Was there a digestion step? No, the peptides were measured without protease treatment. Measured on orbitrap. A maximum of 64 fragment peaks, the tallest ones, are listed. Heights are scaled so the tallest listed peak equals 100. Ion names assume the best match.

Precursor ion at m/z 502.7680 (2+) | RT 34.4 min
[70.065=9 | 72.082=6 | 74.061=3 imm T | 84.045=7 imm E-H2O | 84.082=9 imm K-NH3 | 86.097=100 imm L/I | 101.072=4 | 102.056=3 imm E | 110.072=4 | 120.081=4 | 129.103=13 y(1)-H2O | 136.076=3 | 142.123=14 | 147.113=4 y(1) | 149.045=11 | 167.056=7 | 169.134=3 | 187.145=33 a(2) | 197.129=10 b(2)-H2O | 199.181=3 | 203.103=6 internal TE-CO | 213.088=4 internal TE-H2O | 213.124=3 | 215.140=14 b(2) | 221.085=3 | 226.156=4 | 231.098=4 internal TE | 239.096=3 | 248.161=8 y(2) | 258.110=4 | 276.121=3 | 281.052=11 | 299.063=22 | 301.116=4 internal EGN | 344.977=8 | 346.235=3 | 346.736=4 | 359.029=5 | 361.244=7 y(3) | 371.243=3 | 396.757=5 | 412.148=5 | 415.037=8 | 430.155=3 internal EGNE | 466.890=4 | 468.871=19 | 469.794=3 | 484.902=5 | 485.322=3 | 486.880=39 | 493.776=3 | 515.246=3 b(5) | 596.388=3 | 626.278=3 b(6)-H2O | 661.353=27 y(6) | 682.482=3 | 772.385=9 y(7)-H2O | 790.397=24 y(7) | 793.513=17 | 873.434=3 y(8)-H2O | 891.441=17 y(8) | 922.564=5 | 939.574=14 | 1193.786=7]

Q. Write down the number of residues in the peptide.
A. Residue count: 9.

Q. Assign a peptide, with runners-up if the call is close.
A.
1. ITEGNELTK	99%